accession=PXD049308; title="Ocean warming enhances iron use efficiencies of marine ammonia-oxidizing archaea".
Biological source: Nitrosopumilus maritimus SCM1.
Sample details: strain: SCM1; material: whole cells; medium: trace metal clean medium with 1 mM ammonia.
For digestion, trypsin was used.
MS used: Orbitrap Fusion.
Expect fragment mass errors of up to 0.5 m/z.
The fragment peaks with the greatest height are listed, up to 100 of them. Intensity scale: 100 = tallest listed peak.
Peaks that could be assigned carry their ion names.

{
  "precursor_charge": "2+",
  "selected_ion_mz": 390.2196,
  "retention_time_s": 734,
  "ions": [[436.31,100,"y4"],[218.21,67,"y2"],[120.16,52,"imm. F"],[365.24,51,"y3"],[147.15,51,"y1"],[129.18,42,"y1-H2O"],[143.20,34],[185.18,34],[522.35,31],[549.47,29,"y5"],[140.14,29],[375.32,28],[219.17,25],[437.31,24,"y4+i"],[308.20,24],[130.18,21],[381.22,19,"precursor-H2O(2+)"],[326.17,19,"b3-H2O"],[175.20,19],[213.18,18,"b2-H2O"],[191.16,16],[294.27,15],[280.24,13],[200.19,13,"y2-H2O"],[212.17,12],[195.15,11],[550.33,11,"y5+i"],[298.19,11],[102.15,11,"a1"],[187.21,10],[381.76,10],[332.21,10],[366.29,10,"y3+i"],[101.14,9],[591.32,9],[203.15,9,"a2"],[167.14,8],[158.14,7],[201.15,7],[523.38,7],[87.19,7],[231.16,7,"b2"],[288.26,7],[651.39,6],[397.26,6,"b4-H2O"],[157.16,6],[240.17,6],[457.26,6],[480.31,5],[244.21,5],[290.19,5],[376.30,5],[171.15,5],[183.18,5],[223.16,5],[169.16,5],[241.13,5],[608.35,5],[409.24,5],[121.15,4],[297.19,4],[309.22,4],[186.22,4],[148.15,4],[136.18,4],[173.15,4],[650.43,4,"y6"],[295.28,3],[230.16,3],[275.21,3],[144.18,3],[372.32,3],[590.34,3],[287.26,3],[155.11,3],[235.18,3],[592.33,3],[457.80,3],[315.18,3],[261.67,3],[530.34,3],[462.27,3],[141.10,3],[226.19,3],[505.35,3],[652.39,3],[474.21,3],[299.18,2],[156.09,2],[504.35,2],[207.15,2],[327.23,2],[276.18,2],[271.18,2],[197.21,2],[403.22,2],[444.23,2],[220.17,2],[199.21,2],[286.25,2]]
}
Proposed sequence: ETIAFAK
Certainty: near certain, 99%
Other contenders: none found
Chemical formula: C36H58N8O11
Explained intensity: 47%
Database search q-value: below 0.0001
Stretches of unproven order: none